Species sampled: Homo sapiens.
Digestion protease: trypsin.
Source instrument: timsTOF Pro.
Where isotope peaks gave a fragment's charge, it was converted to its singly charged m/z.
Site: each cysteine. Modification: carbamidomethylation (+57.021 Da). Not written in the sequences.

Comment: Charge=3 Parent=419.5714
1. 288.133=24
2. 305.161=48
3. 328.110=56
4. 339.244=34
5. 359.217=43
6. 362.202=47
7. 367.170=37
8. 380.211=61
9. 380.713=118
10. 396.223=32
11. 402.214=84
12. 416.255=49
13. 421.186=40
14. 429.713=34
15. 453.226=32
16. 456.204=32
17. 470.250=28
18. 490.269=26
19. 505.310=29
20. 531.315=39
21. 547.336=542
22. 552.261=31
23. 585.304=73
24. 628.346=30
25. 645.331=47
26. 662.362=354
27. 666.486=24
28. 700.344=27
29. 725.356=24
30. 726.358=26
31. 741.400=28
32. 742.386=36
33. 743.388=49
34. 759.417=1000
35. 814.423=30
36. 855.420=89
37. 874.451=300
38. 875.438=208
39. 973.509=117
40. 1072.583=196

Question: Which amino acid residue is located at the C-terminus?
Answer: Arginine (R)

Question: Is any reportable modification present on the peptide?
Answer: No, there is none to report.

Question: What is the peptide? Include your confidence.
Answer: ALVVDPDKPFR
Chance of being right: 99%
Runners-up: none

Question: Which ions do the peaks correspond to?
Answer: y4 = 547.336; y5 = 662.362; y6 = 759.417; y6(2+) = 380.211; y7 = 874.451; y8 = 973.509; y9 = 1072.583; y2-NH3 = 305.161; y3-NH3 = 402.214; y5-NH3 = 645.331; y6-H2O = 741.400; y6-NH3 = 742.386; internal PDKPF = 585.304

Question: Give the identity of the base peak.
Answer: The ion y6 accounts for m/z 759.417: the last 6 residues (PDKPFR), charge 1+.

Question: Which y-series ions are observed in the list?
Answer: y4, y5, y6, y7, y8 and y9.